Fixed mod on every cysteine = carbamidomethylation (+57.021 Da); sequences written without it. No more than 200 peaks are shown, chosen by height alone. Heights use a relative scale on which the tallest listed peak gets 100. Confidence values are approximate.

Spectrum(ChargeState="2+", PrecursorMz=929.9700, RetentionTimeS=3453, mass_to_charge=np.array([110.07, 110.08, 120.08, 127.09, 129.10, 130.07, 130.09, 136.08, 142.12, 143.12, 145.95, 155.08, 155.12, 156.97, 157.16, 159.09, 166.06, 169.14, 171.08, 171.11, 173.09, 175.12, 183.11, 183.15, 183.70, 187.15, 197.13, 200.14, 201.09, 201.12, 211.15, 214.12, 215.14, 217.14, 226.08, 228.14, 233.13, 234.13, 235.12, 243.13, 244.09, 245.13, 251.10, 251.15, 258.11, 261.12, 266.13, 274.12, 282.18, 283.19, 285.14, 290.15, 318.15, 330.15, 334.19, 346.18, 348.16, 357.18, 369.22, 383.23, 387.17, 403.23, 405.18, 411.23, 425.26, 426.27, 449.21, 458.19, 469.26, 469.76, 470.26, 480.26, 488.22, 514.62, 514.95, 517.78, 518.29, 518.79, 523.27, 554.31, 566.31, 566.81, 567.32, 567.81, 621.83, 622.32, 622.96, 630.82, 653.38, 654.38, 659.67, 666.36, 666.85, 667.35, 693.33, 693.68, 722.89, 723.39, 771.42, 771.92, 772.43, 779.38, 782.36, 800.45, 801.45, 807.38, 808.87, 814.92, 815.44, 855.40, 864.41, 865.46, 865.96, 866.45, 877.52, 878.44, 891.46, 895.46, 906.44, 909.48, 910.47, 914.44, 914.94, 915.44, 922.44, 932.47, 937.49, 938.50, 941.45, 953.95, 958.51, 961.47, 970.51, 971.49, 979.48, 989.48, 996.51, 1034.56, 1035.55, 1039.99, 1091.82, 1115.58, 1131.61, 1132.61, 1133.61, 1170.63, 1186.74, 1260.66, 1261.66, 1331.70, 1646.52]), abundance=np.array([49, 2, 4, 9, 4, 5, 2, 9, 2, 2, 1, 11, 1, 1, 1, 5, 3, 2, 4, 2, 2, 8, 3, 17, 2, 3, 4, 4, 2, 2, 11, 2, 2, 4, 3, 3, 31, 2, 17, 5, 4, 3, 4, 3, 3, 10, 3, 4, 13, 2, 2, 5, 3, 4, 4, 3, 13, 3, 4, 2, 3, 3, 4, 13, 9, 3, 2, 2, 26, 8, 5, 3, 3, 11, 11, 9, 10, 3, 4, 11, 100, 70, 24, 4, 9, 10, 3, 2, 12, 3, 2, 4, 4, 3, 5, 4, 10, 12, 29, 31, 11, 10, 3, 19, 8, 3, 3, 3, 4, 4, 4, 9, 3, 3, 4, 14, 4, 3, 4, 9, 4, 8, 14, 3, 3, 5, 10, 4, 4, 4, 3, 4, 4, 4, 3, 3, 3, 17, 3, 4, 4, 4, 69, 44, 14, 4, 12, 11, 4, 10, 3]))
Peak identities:
y1 +R	175.12
y3 +HI	425.26
y4 +E	554.31
y5 +V	653.38
y6 +F	800.45
y7 +H	937.49
y8 +P	1034.56
y8++	517.78
y9 +P	1131.61
y9++	566.31
y10 +E	1260.66
y11 +A	1331.70
y11++	666.36
y12++ +L	722.89
y13++ +P	771.42
y14++ +S	814.92
y15++ +T	865.46
b9	922.44
y10-H2O++	621.83
y10-NH3++	622.32
b8-H2O	807.38
internal AE-CO	173.09
internal PL-CO	183.15
internal AE	201.09
internal PL	211.15
internal PH	235.12
internal HI	251.15
internal PLA	282.18
internal HF	285.14
internal PLAE	411.23
H immonium	110.07
F immonium	120.08
internal PLA isotope	283.19
y3 isotope	426.27
y8++ isotope	518.29
y8++ 2nd isotope	518.79
y9++ isotope	566.81
y9++ 2nd isotope	567.32
y9++ 3rd isotope	567.81
y5 isotope	654.38
y11++ isotope	666.85
y11++ 2nd isotope	667.35
y12++ isotope	723.39
y13++ isotope	771.92
y6 isotope	801.45
y15++ isotope	865.96
y7 isotope	938.50
y8 isotope	1035.55
y9 isotope	1132.61
y9 2nd isotope	1133.61
y10 isotope	1261.66
Putative peptide: (+42.01)-STSPLAEPPHFVEHIR (good, 90%)
PTMs: acetylation on the N-terminus | Formula: C84H127N23O25 | Calculated monoisotopic mass: 1857.9373 Da | Source protein: Protein N-terminal asparagine amidohydrolase (NTAN1, Q96AB6) | Protein positions: 254-269 | Neutral mass: 1857.925 Da

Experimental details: Taxonomy: Homo sapiens. Tandem mass spectra were obtained by HCD.